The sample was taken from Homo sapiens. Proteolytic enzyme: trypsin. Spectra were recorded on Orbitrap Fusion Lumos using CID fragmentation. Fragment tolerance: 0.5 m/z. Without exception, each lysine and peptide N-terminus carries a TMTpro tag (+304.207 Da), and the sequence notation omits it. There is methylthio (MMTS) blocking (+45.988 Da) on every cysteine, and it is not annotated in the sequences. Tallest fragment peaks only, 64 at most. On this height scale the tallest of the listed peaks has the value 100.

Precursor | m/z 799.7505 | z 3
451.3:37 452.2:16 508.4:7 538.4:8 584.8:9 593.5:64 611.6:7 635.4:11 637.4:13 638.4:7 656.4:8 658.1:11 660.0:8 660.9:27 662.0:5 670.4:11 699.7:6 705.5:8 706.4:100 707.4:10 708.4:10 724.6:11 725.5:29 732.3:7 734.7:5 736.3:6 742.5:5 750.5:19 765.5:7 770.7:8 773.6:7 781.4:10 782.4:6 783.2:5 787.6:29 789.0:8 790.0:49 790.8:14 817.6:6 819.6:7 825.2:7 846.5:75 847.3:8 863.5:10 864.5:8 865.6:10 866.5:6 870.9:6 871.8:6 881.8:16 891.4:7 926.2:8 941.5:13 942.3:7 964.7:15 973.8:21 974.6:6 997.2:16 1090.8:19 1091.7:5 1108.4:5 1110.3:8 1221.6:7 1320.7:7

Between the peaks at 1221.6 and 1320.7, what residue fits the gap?
Here the gap is 99.1, a match for valine (V) with its residue mass of 99.1.

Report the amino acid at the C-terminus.
It is lysine (K).

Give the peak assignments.
y1 451.3, y2 538.4, b8^2 611.6, b9^2 660.9, y4 706.4, y4 13C 707.4, b10^2 725.5, b11^2 790.0, y5 819.6, b12^2 846.5, b15^2 973.8, b7 1108.4, b8 1221.6, b9 1320.7

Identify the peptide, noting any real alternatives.
CMPAPEEIVEELPASK
Est. probability: 99%

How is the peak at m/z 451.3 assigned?
Peak m/z 451.3 -> y1: the last residue (K), charge 1+.

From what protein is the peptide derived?
Proliferation marker protein Ki-67 (MKI67, P46013), residues 3014 to 3029.

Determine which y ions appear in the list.
y1, y2, y4 and y5.

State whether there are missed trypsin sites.
Missed cleavages: none.